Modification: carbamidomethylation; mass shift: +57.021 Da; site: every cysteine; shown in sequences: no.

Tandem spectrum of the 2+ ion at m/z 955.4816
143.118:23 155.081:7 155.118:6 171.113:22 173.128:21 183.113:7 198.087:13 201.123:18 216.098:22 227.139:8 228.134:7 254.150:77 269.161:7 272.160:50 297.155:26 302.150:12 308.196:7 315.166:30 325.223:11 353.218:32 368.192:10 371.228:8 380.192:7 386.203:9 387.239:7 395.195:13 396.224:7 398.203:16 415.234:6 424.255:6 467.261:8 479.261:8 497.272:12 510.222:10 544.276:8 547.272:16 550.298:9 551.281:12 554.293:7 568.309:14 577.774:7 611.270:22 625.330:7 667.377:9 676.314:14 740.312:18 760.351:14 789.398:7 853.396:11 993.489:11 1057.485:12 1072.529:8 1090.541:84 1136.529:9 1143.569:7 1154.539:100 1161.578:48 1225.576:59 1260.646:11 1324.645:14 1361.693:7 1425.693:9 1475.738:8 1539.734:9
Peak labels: 395.20 -> y3 +M[Oxidation]TK; 510.22 -> y4 +D; 611.27 -> y5 +T; 740.31 -> y6 +E; 853.40 -> y7 +I; 1057.49 -> y9 +GF; 1154.54 -> y10 +P; 577.77 -> y10++; 1225.58 -> y11 +A; 1324.65 -> y12 +V; 1425.69 -> y13 +T; 1539.73 -> y14 +N; 171.11 -> b2 +GI; 272.16 -> b3 +T; 371.23 -> b4 +V; 547.27 -> y5-CH4SO; 676.31 -> y6-CH4SO; 789.40 -> y7-CH4SO; 993.49 -> y9-CH4SO; 1090.54 -> y10-CH4SO; 1136.53 -> y10-H2O; 1161.58 -> y11-CH4SO; 1260.65 -> y12-CH4SO; 1361.69 -> y13-CH4SO; 1475.74 -> y14-CH4SO; 254.15 -> b3-H2O; 353.22 -> b4-H2O; 467.26 -> b5-H2O; 568.31 -> b6-H2O; 667.38 -> b7-H2O; 143.12 -> a2; 155.08 -> internal-PG; 173.13 -> internal-TV-CO; 183.11 -> internal-TV-H2O; 198.09 -> internal-NT-H2O; 201.12 -> internal-TV; 216.10 -> internal-NT; 297.16 -> internal-TVN-H2O; 302.15 -> internal-PGF; 315.17 -> internal-TVN; 386.20 -> internal-NTVA; 415.23 -> internal-PGFI; 544.28 -> internal-PGFIE
Putative peptide: GITVNTVAPGFIETDM[Oxidation]TK
Conf.: secure, 99%
Theoretical neutral mass: 1908.9503 Da
Error: -0.9 ppm
Intensity explained: 83%
From protein: 3-oxoacyl-[acyl-carrier-protein] reductase (fabG, B6EJ00)
Neutral mass: 1908.949 Da
Stretches of unproven order: G1-I2, G10-F11, M16-K18

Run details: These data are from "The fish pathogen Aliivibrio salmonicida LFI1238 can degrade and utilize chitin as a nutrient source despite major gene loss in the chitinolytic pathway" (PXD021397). The sample was prepared from Aliivibrio salmonicida LFI1238. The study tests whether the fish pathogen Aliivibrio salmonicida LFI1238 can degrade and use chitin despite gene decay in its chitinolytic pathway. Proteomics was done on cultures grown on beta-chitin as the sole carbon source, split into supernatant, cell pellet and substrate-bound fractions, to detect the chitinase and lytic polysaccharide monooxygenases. Recorded for this sample: strain: LFI1238; medium: minimal medium with 1% beta-chitin as sole carbon source; time: mid-exponential phase. For digestion, trypsin was used. These are HCD spectra acquired on Q Exactive.